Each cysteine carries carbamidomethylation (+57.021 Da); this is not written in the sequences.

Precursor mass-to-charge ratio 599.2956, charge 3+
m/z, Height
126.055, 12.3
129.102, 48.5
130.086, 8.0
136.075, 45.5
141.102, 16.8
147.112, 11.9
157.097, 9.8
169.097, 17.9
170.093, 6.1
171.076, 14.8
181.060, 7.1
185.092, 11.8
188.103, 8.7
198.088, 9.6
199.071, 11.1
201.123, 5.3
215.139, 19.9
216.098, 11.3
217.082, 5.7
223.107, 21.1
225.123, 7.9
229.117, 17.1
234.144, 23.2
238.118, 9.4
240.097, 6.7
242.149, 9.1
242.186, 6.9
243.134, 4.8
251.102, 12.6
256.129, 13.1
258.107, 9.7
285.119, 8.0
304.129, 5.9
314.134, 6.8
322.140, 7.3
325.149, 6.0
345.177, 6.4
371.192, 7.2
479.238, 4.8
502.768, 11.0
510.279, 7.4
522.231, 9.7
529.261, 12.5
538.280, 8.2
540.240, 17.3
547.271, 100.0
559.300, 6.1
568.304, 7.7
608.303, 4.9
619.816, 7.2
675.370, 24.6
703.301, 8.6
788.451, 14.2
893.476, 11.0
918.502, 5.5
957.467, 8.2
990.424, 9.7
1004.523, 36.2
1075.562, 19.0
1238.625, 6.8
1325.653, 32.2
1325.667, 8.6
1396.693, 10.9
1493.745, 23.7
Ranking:
1. QSSPASYASELKPSESK (0.99)
PTMs: none | Molecular formula: C76H122N20O30 | Theoretical neutral mass: 1794.8636 Da | Precursor mass error: +0.8 ppm | Explained intensity: 80% | Backbone bonds with an ion: 12 of 16 | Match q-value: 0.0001 | Source protein: LIM domain and actin-binding protein 1 (Lima1, F1LR10) | Taxon: Rattus norvegicus | Stretches of unproven order: Q1-S2, S9-E10, P13-E15
Peak assignments:
  147.112 y1
  234.144 y2
  547.271 y5
  675.370 y6
  788.451 y7
  1004.523 y9
  502.768 y9(2+)
  1075.562 y10
  538.280 y10(2+)
  1238.625 y11
  619.816 y11(2+)
  1325.653 y12
  1396.693 y13
  1493.745 y14
  216.098 b2
  129.102 y1-18
  130.086 y1-17
  345.177 y3-18
  529.261 y5-18
  198.088 b2-18
  199.071 b2-17
  285.119 b3-18
  540.240 b6-18
  703.301 b7-18
  990.424 b10-18
  188.103 a2
  141.102 internal PA-28
  157.097 internal SP-28
  169.097 internal PA
  185.092 internal SP
  215.139 internal EL-28
  217.082 internal SE
  223.107 internal SY-28
  225.123 internal EL-18
  238.118 internal SPA-18
  242.186 internal LK
  243.134 internal EL
  251.102 internal SY
  256.129 internal SPA
  304.129 internal ASY-18
  314.134 internal PSE
  322.140 internal ASY
  136.075 Imm-Y

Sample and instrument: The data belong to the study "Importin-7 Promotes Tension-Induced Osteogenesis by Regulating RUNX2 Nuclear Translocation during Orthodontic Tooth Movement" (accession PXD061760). Taxonomy: Rattus norvegicus. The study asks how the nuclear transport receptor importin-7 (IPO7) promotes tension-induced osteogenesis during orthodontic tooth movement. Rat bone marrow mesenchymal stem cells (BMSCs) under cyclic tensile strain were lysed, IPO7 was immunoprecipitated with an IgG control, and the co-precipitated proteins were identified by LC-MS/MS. Recorded for this sample: material: bone marrow mesenchymal stem cells (lysate); pull-down: anti-IPO7 antibody; extract: immunoprecipitate. Protease: trypsin. Data were collected on Q Exactive. Fragment m/z values are singly charged equivalents where a charge could be assigned, and as recorded otherwise.